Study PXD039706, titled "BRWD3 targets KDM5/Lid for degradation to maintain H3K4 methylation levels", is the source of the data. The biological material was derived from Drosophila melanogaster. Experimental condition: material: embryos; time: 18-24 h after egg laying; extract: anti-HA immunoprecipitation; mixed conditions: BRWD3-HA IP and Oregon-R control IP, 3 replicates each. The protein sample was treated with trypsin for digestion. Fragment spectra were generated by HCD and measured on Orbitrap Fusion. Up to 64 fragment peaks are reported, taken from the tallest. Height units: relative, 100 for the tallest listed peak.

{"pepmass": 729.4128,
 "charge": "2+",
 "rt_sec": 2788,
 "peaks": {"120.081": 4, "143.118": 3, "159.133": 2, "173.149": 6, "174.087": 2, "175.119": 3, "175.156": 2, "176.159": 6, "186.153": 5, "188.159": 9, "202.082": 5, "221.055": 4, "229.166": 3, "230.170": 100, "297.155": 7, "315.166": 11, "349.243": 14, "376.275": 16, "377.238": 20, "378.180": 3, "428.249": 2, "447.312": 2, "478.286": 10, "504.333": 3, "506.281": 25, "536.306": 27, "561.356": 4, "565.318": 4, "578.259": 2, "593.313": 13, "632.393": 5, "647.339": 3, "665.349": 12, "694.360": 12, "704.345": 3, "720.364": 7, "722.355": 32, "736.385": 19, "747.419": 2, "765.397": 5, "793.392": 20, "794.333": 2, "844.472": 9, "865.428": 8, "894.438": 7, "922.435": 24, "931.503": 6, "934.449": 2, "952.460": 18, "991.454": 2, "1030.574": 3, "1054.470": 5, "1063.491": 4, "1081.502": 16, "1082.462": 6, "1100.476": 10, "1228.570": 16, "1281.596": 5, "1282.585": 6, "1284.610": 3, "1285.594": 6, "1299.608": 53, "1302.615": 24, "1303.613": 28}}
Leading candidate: NSIIVSPDAGGAK[TMT6plex]
P(correct): 90%
Runners-up: n/a
Mods: a TMT 6/10/11-plex tag on K13
Theoretical neutral mass: 1456.8088 Da
Precursor error: +1.5 ppm
Precursor neutral mass: 1456.811 Da
Stretches of unproven order: N1-S2
Fragment matches:
a2 174.087
b2 202.082
tag ion 230.170
b3-H2O 297.155
b3 315.166
y1 376.275
b4 428.249
y2 447.312
y3 504.333
y4 561.356
y5 632.393
y6 747.419
y7 844.472
y8 931.503
y9 1030.574